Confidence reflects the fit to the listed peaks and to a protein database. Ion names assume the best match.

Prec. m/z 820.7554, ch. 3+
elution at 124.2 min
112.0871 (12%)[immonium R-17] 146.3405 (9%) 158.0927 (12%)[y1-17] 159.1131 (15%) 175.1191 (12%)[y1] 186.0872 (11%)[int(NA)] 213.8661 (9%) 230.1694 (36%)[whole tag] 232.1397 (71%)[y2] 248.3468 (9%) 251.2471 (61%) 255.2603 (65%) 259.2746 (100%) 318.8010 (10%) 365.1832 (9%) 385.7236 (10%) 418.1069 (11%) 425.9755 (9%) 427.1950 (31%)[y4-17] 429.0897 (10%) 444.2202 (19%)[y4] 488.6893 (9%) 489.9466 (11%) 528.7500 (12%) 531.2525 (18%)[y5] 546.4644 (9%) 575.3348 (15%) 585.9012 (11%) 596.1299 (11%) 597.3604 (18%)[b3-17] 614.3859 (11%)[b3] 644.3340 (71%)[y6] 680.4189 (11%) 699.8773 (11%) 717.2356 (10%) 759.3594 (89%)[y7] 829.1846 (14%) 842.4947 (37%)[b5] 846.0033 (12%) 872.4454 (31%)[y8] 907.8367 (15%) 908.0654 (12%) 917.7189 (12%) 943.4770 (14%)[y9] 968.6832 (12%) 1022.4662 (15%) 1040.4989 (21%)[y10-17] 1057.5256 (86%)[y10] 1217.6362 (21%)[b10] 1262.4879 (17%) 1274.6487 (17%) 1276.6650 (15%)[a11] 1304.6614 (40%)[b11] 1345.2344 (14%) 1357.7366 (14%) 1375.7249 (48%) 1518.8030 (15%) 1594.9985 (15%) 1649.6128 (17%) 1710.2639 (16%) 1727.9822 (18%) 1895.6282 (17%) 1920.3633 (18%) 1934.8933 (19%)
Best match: [TMT6plex]-IRDLDGSSSGSVNAIDLSPDGR
P(correct): 99%
Alternative assignments: nothing close
Formula: C98[13C]4H171N30[15N]O39; Calculated mass: 2459.2455 Da; Explained intensity: 47%; Backbone bonds with an ion: 13 of 21; Neutral mass: 2459.244 Da

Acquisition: The material is from Mytilus galloprovincialis. The sample: run type: fraction series; material: gills; mixed conditions: control, solvent control (acetone) and TDCPP 10 µg/L at 7 and 28 days; extract: high pH reversed-phase peptide fraction; fraction: fraction 4. Digestion was done with trypsin. Note that the instrument was LTQ Orbitrap Elite.